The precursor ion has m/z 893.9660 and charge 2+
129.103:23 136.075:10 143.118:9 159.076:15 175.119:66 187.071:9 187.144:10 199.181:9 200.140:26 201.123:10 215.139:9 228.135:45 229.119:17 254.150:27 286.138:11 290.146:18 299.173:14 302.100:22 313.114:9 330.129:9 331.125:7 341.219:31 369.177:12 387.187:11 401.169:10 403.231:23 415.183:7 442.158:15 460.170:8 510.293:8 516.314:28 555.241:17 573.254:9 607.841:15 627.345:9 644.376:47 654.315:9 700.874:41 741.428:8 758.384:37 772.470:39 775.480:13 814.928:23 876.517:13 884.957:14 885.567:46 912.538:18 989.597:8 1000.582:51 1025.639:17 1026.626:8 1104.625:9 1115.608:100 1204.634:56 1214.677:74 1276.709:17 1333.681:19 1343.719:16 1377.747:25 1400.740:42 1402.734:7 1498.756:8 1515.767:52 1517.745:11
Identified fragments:
b2	159.076
y1	175.119
internal-GE	187.071
internal-TI-CO	187.144
internal-IN[Deamidated]-CO	201.123
internal-TI	215.139
internal-IN[Deamidated]	229.119
b3-H2O	254.150
internal-IN[Deamidated]G	286.138
y2	290.146
internal-N[Deamidated]GE	302.100
internal-VDD	330.129
b4-H2O	369.177
b4	387.187
internal-N[Deamidated]GEV	401.169
y3	403.231
internal-IN[Deamidated]GE	415.183
y4	516.314
b6-H2O	555.241
b6	573.254
y10²⁺	607.841
y5-NH3	627.345
y5	644.376
b7-H2O	654.315
y12²⁺	700.874
y13²⁺	758.384
y6	772.470
y14²⁺	814.928
p-H2O²⁺	884.957
y8	1000.582
y9	1115.608
y10	1214.677
y11	1343.719
y12	1400.740
y13	1515.767
Best match: GTIN[Deamidated]GEVDDLKQLLDR - 0.99
PTMs: deamidation on N4
Calculated mass: 1785.9109 Da
Share of listed intensity explained: 65%
Bond coverage: 13 of 15
Measured neutral mass: 1785.917 Da

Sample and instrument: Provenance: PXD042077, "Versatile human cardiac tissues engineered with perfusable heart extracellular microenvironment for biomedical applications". Sample origin: Sus scrofa domesticus. Experimental condition: material: decellularized heart extracellular matrix hydrogel. The proteins had been digested by trypsin. Run on Q Exactive HF, fragmented with HCD.